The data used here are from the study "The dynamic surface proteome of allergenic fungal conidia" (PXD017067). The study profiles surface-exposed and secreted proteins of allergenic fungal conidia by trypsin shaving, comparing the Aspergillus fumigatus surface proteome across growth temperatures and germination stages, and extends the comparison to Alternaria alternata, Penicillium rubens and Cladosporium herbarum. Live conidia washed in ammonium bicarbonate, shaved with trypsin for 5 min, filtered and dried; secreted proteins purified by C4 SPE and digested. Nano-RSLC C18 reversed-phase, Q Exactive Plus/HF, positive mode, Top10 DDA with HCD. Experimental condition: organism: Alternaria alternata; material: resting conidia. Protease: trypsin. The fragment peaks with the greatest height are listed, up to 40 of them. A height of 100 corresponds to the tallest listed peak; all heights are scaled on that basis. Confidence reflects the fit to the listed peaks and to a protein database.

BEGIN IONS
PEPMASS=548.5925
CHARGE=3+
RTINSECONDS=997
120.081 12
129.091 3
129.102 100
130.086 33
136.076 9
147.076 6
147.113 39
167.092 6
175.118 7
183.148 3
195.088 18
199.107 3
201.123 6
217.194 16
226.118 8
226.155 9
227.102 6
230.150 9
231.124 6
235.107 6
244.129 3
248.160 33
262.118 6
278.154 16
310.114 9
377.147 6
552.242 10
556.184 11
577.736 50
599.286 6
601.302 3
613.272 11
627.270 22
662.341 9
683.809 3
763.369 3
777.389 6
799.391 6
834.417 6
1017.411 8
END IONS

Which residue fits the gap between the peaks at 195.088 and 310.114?
Observed difference: 115.026. Matching residue: aspartate (D). Residue mass: 115.027.

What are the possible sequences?
HGDMDQAQRDVIMK
Match confidence: 99%

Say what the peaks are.
129.102 y1-H2O; 130.086 y1-NH3; 147.113 y1; 167.092 a2; 195.088 b2; 278.154 y2; 310.114 b3; 556.184 b5; 577.736 b10^2+; 627.270 b11^2+; 683.809 b12^2+

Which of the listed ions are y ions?
y1 and y2.

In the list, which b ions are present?
b2, b3, b5, b10, b11 and b12.

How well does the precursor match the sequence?
The theoretical m/z is 548.5925, which gives an error of +0.1 ppm.